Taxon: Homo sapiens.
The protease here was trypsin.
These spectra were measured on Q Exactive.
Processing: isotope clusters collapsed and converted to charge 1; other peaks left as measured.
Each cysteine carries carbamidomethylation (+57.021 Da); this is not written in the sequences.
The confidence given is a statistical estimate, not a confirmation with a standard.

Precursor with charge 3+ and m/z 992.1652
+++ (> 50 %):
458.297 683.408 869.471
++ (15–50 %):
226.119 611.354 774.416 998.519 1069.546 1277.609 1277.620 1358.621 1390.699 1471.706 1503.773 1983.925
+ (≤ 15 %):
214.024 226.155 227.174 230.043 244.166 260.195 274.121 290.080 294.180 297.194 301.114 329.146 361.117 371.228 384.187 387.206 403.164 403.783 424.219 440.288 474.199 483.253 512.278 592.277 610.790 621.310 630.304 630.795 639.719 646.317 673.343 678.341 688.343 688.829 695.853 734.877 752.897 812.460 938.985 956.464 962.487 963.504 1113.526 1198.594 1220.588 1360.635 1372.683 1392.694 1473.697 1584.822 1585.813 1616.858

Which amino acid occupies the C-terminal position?
Lysine (K).

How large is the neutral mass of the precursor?
By the relation M = (m/z − 1.00728) × 3, M is 2973.474 Da.

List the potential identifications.
* KPQSAVYSTGSNGILLCEAEGEPQPTIK (0.99)

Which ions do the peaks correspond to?
- 226.12: int. PQ
- 226.16: b2
- 227.17: int. IL
- 260.20: y2
- 274.12: int. LC
- 290.08: int. CE
- 361.12: int. CEA
- 384.19: int. PQSA
- 387.21: int. LLC
- 403.16: int. LCE
- 424.22: b4-17
- 440.29: y4-18
- 458.30: y4
- 474.20: int. LCEA
- 483.25: int. PQSAV
- 512.28: b5
- 610.79: b12^2+
- 611.35: b6
- 630.30: b13-18^2+
- 630.80: b13-17^2+
- 646.32: int. PQSAVY
- 683.41: y6
- 695.85: b14^2+
- 774.42: b7
- 812.46: y7
- 869.47: y8
- 962.49: b9
- 998.52: y9
- 1069.55: y10
- 1198.59: y11
- 1220.59: b12
- 1277.61: b13
- 1358.62: y12
- 1372.68: b14-18
- 1390.70: b14
- 1471.71: y13
- 1503.77: b15
- 1584.82: y14
- 1616.86: b16

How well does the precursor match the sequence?
We calculate m/z 992.1657, so the error is -0.5 ppm.